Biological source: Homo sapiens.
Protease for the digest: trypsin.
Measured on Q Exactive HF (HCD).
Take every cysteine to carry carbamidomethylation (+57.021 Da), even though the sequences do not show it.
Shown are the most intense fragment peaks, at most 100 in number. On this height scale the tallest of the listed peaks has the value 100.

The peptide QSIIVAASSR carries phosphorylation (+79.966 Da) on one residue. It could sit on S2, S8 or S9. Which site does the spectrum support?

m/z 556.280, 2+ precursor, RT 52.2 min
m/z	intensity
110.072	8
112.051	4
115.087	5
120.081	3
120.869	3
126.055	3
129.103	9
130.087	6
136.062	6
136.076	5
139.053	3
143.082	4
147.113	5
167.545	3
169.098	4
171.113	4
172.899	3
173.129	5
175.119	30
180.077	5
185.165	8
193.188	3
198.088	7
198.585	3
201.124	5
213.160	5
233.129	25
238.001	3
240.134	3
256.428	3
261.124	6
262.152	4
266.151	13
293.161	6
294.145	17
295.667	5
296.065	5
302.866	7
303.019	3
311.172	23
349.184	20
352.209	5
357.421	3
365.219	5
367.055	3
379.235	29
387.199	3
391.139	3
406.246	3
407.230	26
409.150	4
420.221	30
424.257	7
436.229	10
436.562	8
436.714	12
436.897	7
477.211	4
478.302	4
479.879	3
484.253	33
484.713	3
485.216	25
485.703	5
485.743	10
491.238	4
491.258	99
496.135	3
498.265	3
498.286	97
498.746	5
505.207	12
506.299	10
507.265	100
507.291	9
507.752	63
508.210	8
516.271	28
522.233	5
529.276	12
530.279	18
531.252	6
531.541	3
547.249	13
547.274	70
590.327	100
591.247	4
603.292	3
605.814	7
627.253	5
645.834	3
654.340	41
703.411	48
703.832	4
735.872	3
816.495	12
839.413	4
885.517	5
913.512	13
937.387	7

S2 is the modified position, so the peptide reads QS(+79.97)IIVAASSR. On the basis of y5 at 491.258, y6 at 590.327 and y7 at 703.411, the site that fits is S2, not S8. Take y5 at 491.258, y6 at 590.327 and y7 at 703.411: this evidence fits S2 and not S9.

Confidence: almost certain
Ion assignments: 175.119 [y1] | 198.088 [b2-H3PO4] | 262.152 [y2] | 295.667 [y6++] | 296.065 [b2] | 311.172 [b3-H3PO4] | 349.184 [y3] | 352.209 [y7++] | 391.139 [b3-H2O] | 409.150 [b3] | 420.221 [y4] | 424.257 [b4-H3PO4] | 491.258 [y5] | 505.207 [b4-NH3] | 507.291 [precursor-H3PO4++] | 522.233 [b4] | 547.274 [precursor-H2O++] | 590.327 [y6] | 603.292 [b5-H2O] | 703.411 [y7] | 816.495 [y8] | 885.517 [y9-H3PO4]